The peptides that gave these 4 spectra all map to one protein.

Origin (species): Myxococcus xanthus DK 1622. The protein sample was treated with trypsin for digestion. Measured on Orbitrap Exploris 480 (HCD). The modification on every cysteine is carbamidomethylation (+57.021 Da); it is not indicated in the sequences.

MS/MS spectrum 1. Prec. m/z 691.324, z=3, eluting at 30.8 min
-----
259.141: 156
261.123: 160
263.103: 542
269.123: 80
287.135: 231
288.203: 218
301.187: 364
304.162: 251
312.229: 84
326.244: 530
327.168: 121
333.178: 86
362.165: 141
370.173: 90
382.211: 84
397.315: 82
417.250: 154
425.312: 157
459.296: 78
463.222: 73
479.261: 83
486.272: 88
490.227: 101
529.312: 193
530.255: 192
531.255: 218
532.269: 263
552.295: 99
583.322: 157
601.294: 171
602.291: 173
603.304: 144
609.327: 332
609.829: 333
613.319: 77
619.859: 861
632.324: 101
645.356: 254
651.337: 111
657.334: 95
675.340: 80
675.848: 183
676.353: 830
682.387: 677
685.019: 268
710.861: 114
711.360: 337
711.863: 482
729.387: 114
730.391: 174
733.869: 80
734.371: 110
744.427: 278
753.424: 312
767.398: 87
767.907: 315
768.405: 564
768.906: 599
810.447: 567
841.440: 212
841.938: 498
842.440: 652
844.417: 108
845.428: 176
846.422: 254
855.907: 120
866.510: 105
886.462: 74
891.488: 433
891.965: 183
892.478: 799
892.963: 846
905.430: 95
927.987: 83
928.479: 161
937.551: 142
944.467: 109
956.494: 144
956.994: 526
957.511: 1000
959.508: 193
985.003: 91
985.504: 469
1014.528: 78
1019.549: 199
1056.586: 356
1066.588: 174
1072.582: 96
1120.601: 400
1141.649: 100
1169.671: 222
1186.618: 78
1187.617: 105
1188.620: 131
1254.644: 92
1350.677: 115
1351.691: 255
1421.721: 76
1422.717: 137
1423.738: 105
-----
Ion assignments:
333.178 → y3
583.322 → y5
682.387 → y6
753.424 → y7
866.510 → y8
937.551 → y9
1066.588 → y10
1254.644 → y12
1351.691 → y13
676.353 → y13(2+)
733.869 → y14(2+)
855.907 → y16(2+)
905.430 → y17(2+)
263.103 → b2
362.165 → b3
734.371 → y14(2+) isotope
Top candidate: DFVDEDPGMEALAVHIN[Deamidated]AK
Probability: 95%

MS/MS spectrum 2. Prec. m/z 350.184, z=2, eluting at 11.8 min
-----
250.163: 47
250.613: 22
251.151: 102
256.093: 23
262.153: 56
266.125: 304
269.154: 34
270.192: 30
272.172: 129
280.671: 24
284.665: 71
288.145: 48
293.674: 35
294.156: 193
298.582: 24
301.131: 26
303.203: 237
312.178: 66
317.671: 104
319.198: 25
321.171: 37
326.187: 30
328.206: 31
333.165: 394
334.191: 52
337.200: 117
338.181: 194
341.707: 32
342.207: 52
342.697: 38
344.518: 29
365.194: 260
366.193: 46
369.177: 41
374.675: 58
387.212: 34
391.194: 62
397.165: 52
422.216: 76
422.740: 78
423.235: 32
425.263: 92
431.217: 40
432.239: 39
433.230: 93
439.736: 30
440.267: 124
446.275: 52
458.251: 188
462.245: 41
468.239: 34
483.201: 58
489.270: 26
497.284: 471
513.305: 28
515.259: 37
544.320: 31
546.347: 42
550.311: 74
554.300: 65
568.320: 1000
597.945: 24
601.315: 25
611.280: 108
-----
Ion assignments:
303.203 → y3
440.267 → y4
497.284 → y5
568.320 → y6
284.665 → y6(2+)
397.165 → b4
423.235 → y4-NH3
266.125 → int. AGH
294.156 → int. GHV
365.194 → int. AGHV
Top candidate: MAGHVGK
Probability: 90%

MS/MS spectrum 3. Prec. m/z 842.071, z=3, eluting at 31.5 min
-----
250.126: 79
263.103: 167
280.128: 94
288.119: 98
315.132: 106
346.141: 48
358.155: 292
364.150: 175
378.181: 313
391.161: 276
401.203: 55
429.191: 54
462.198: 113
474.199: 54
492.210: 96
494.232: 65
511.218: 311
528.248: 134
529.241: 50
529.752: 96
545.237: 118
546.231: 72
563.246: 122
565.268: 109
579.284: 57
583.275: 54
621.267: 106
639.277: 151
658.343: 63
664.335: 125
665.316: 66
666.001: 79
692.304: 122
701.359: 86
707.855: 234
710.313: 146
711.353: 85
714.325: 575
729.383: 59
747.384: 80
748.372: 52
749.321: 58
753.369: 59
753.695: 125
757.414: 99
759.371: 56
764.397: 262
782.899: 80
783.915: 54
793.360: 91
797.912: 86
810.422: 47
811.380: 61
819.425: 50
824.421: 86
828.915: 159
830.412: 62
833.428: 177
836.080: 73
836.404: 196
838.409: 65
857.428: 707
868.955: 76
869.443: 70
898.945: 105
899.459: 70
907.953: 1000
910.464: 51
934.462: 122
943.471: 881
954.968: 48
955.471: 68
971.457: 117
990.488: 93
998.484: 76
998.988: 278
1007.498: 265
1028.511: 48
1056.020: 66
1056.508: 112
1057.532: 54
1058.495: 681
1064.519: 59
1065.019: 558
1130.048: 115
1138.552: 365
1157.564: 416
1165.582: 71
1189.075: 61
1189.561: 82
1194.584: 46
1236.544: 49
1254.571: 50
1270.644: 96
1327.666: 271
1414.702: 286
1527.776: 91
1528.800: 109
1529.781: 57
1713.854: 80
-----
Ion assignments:
358.155 → y3
429.191 → y4
714.325 → y7
971.457 → y9
1058.495 → y10
529.752 → y10(2+)
1157.564 → y11
579.284 → y11(2+)
1270.644 → y12
1327.666 → y13
664.335 → y13(2+)
1414.702 → y14
707.855 → y14(2+)
1527.776 → y15
764.397 → y15(2+)
828.915 → y16(2+)
1713.854 → y17
857.428 → y17(2+)
907.953 → y18(2+)
943.471 → y19(2+)
1007.498 → y20(2+)
1065.019 → y21(2+)
1138.552 → y22(2+)
759.371 → y22(3+)
1189.075 → y23(2+)
511.218 → b4
639.277 → b5
710.313 → b6
1254.571 → b12
824.421 → y8-H2O
898.945 → y18-H2O(2+)
934.462 → y19-H2O(2+)
998.484 → y20-H2O(2+)
998.988 → y20-NH3(2+)
1056.020 → y21-H2O(2+)
1056.508 → y21-NH3(2+)
1130.048 → y22-NH3(2+)
378.181 → b3-H2O
621.267 → b5-H2O
692.304 → b6-H2O
793.360 → b7-H2O
1236.544 → b12-H2O
836.080 → p-H2O(3+)
836.404 → p-NH3(3+)
263.103 → int. FD
288.119 → int. TGE
315.132 → int. DQA
346.141 → int. TFD-H2O
364.150 → int. TFD
391.161 → int. FDQ
401.203 → int. TGEL
462.198 → int. FDQA
492.210 → int. TFDQ
Top candidate: FTFDQATGELSGLVSEKPTSAHAM
Probability: 99%

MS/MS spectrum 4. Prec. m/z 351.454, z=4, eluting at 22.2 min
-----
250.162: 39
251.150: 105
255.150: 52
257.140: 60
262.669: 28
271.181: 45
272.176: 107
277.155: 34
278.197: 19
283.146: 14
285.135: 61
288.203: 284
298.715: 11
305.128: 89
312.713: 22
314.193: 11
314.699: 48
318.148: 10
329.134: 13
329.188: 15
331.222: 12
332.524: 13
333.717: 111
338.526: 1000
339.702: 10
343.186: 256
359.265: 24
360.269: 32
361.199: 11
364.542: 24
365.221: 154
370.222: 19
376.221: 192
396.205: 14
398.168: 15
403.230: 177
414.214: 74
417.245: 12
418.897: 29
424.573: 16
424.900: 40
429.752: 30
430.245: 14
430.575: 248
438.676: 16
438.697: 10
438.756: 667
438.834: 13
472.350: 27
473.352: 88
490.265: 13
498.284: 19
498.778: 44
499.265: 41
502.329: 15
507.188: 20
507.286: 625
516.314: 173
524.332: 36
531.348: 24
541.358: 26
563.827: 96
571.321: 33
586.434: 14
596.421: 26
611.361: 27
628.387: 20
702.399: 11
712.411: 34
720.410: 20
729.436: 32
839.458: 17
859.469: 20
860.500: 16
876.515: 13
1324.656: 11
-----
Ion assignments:
331.222 → y2
541.358 → y4
271.181 → y4(2+)
628.387 → y5
314.699 → y5(2+)
729.436 → y6
365.221 → y6(2+)
438.756 → y7(2+)
507.286 → y8(2+)
338.526 → y8(3+)
563.827 → y9(2+)
376.221 → y9(3+)
430.575 → y10(3+)
277.155 → b2
314.193 → y2-NH3
524.332 → y4-NH3
262.669 → y4-NH3(2+)
611.361 → y5-NH3
712.411 → y6-NH3
429.752 → y7-H2O(2+)
430.245 → y7-NH3(2+)
498.284 → y8-H2O(2+)
255.150 → b4-H2O(2+)
251.150 → int. LH
257.140 → int. HF-CO
285.135 → int. HF
414.214 → int. YLH
499.265 → int. LHFT
Top candidate: LYLHFTSPIRR
Probability: 99%

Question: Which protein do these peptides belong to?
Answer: exoribonuclease II (MXAN_0024, Q1DGB6).

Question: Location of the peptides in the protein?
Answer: FTFDQATGELSGLVSEKPTSAHAM (352-375), LYLHFTSPIRR (479-489), DFVDEDPGMEALAVHINAK (508-526), MAGHVGK (546-552).

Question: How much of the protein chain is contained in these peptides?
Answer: Covered residues: 61/631 (10%).